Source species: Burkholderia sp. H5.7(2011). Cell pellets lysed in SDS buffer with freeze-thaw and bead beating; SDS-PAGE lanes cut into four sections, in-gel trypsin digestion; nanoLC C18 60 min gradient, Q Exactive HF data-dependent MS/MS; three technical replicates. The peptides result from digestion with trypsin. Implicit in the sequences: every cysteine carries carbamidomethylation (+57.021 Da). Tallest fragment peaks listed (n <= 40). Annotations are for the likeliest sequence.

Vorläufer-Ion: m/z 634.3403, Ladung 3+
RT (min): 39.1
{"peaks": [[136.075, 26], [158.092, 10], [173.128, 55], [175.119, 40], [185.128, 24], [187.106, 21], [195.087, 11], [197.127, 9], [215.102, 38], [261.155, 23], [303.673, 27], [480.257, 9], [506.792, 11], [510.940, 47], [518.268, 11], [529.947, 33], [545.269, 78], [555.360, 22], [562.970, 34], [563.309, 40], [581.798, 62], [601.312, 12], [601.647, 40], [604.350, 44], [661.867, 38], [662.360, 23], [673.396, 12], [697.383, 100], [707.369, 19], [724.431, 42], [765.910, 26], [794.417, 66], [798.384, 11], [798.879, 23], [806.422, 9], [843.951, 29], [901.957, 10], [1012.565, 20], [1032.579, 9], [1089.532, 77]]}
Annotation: 175.119 y1, 555.360 y5, 604.350 y10(2+), 661.867 y11(2+), 697.383 y12(2+), 765.910 y13(2+), 794.417 y14(2+), 529.947 y14(3+), 843.951 y15(2+), 562.970 y15(3+), 601.312 y16(3+), 215.102 b2, 158.092 y1-NH3, 187.106 a2, 136.075 Imm-Y, 563.309 y15(3+) M+1
Ranking:
  VDVGHADAYYVRPAIVR: 0.99
Chemical formula: C86H133N25O24; Calculated monoisotopic mass: 1899.9955 Da; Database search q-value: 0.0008; Measured neutral mass: 1899.999 Da